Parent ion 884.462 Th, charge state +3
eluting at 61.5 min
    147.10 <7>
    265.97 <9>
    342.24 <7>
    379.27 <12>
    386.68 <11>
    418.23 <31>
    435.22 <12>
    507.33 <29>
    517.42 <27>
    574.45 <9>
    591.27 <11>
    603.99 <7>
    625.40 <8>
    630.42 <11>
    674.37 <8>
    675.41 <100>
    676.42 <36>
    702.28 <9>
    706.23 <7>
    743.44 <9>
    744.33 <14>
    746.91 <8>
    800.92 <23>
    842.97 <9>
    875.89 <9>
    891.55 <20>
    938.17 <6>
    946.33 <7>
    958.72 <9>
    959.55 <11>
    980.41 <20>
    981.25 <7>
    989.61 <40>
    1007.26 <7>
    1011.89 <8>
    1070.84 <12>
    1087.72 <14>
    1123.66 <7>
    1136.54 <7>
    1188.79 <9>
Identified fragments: 147.10: y1 | 379.27: b3 | 386.68: b7++ | 418.23: y4 | 435.22: b8++ | 507.33: b4 | 517.42: y5 | 630.42: y6 | 675.41: b6 | 676.42: b6 iso1 | 702.28: y13++ | 743.44: y7 | 958.72: y9 | 1011.89: b18++ | 1087.72: y10 | 1188.79: y11
Peptide call: [+57.0215]-AIHQPAPPYTDQSTESQILVTGIK 0.70
Observed mass: 2650.364 Da

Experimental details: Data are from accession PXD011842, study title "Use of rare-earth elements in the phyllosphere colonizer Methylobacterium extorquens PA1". Sample origin: Methylorubrum extorquens PA1. Sample conditions: strain: PA1; material: bacterial cells. Protease used: trypsin. Tandem mass spectra were obtained on Orbitrap Fusion by means of HCD fragmentation. Fragment tolerance: 0.5 m/z.